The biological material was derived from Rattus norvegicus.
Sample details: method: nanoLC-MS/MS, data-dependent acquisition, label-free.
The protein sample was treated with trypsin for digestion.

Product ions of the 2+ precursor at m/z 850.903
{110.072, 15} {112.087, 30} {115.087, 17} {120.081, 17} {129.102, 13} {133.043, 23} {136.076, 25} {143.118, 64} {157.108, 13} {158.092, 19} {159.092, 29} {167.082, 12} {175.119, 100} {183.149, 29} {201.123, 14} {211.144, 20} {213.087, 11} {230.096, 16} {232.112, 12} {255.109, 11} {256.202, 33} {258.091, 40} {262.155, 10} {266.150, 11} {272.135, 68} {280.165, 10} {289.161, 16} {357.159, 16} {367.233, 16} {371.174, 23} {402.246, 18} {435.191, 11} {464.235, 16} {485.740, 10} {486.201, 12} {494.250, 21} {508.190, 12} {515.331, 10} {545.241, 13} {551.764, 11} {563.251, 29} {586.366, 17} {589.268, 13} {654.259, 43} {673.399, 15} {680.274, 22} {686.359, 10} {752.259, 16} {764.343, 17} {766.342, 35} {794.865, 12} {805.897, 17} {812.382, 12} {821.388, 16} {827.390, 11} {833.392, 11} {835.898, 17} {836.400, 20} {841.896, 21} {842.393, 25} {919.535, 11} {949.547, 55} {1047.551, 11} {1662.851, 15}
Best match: LPC(cam)VEDYLSAILNR with a calcium ion in place of two protons (+37.947 Da) (unlocalised) (confidence 0.90)
Precursor neutral mass: 1699.791 Da
Annotated peaks: 175.119 -> y1; 289.161 -> y2; 402.246 -> y3; 515.331 -> y4; 586.366 -> y5; 673.399 -> y6; 949.547 -> y8; 211.144 -> b2; 371.174 -> b3; 752.259 -> b6; 157.108 -> y1-H2O; 158.092 -> y1-NH3; 272.135 -> y2-NH3; 1047.551 -> y9-NH3; 183.149 -> a2; 841.896 -> p-H2O++; 842.393 -> p-NH3++; 357.159 -> PC(cam)V internal; 112.087 -> Imm-R-NH3; 133.043 -> Imm-C(cam); 136.076 -> Imm-Y